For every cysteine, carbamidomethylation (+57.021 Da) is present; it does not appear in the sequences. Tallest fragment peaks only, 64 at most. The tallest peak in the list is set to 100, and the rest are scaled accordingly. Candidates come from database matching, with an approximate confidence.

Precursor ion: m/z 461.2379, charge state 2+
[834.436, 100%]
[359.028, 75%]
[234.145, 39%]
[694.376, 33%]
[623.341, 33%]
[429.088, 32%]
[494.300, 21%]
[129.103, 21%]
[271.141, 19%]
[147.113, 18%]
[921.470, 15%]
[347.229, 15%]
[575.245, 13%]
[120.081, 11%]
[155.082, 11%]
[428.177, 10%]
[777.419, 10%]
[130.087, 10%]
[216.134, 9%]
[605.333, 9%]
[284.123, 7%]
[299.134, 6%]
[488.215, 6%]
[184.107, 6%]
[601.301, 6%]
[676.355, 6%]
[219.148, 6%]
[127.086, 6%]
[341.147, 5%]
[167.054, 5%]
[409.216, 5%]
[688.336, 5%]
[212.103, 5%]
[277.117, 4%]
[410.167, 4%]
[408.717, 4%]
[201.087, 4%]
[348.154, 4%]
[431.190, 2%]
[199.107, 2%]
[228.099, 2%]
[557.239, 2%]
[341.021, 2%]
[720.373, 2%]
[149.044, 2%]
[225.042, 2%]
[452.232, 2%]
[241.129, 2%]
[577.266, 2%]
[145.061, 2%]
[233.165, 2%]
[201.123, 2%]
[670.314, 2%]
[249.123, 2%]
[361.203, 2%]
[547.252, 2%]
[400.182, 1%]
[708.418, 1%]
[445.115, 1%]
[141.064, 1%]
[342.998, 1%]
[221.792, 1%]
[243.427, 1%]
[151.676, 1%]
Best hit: SGT(-h2o)AEFLSK 90%
Modified residues: dehydration on T3
Chemical formula: C41H64N10O14
Monoisotopic mass: 920.4603 Da
Matched intensity: 73%
Cleavages seen: 8 of 8
Observed mass: 920.461 Da
Order not shown by the fragments: none
Peak annotations: 120.081 is imm(F), 127.086 is T(-h2o)A-CO internal, 129.103 is y1-H2O, 130.087 is y1-NH3, 141.064 is GT(-h2o) internal, 145.061 is b2, 147.113 is y1, 155.082 is T(-h2o)A internal, 201.087 is AE internal, 201.123 is LS internal, 212.103 is GT(-h2o)A internal, 216.134 is y2-H2O, 228.099 is b3, 234.145 is y2, 249.123 is EF-CO internal, 271.141 is a4, 277.117 is EF internal, 284.123 is T(-h2o)AE internal, 299.134 is b4, 341.147 is GT(-h2o)AE internal, 347.229 is y3, 348.154 is AEF internal, 400.182 is a5, 408.717 is y8-H2O++, 410.167 is b5-H2O, 428.177 is b5, 431.190 is T(-h2o)AEF internal, 452.232 is precursor-H2O++, 494.300 is y4, 547.252 is a6, 557.239 is b6-H2O, 575.245 is b6, 605.333 is y5-H2O, 623.341 is y5, 670.314 is b7-H2O, 688.336 is b7, 694.376 is y6, 777.419 is y7, 834.436 is y8, 921.470 is precursor

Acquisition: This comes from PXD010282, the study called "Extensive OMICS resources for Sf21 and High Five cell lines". Species listed for the study: Spodoptera frugiperda and Trichoplusia ni. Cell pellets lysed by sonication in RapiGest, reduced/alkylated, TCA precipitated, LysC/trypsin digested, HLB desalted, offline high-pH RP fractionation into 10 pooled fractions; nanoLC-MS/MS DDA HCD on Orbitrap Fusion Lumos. Experimental condition: strain: High Five; material: cells; extract: tryptic peptides, high pH reversed-phase prefractionated; method: MaxQuant Andromeda peak list, HCD FTMS. Protease for the digest: trypsin. The software merged each recognised isotope cluster into one peak at charge 1.